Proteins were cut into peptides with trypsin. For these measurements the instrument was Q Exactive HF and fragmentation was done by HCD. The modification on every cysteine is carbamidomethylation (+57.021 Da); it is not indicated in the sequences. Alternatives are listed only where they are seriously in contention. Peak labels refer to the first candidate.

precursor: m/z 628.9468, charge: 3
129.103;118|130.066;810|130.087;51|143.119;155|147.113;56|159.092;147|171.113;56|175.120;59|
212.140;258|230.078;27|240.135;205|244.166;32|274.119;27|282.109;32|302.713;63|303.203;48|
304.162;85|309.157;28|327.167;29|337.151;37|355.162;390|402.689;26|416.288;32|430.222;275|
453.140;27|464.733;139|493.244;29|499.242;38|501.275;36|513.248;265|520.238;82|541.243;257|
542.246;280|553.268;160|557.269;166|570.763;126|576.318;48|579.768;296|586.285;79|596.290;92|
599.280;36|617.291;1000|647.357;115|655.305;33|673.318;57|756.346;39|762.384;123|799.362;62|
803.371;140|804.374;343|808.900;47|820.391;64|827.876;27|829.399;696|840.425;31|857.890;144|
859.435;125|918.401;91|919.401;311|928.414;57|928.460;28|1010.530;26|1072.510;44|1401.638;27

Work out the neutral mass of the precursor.
That works out to 1883.819 Da: (m/z − 1.00728) × 3.

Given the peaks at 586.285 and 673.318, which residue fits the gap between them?
Observed difference: 87.033. Matching residue: serine (S). Residue mass: 87.032.

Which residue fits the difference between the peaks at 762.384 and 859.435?
The gap comes to 97.051. The residue that fits is proline (P), residue mass 97.053.

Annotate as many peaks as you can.
147.11 (y1+), 303.20 (y3+), 416.29 (y4+), 576.32 (y5+), 647.36 (y6+), 762.38 (y7+), 859.44 (y8+), 430.22 (y8++), 586.29 (b5+), 673.32 (b6+), 129.10 (y1-H2O+), 130.09 (y1-NH3+), 928.46 (y9-H3PO4+), 464.73 (y9-H3PO4++), 240.14 (b2-NH3+), 655.31 (b6-H2O+), 928.41 (b8-H3PO4+), 596.29 (precursor-H3PO4+++), 159.09 (Imm-W)

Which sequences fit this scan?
{"KQEAESWS(ph)PDACLGVK": "firm, 99%"}

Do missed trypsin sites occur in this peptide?
Missed cleavage count: 1; located after K1.

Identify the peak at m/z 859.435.
What appears at m/z 859.435 is y8+, namely the last 8 residues (PDACLGVK), charge 1+.